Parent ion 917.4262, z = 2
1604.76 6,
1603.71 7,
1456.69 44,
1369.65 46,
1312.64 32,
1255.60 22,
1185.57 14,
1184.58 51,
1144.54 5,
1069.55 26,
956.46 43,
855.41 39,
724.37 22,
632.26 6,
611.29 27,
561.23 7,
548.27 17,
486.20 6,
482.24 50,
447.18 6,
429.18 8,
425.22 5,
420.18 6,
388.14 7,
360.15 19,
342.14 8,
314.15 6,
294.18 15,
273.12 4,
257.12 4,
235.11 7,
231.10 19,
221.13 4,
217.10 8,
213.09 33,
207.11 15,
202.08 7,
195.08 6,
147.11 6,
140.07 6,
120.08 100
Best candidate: ETFSGGADLTMLEGMFK
Match probability: 0.99
Other candidates: none found
Formula: C80H124N18O27S2; Error: +2.9 ppm; Intensity explained: 85%; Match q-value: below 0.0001; Protein's organism: Brucella abortus
Labelled peaks: 120.08: imm F | 147.11: y1 | 202.08: internal-SGG | 207.11: internal-FS-CO | 213.09: b2-H2O | 217.10: internal-FS-H2O | 231.10: b2 | 235.11: internal-FS | 294.18: y2 | 360.15: b3-H2O | 425.22: y3 | 447.18: b4-H2O | 482.24: y4 | 561.23: b6-H2O | 611.29: y5 | 632.26: b7-H2O | 724.37: y6 | 855.41: y7 | 956.46: y8 | 1069.55: y9 | 1184.58: y10 | 1255.60: y11 | 1312.64: y12 | 1369.65: y13 | 1456.69: y14

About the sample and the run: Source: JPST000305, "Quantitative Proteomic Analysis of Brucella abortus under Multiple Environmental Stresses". Sample species: Brucella abortus. Experimental condition: strain: 104-M; material: cells. Digest: trypsin. Mass spectrometer: Q Exactive.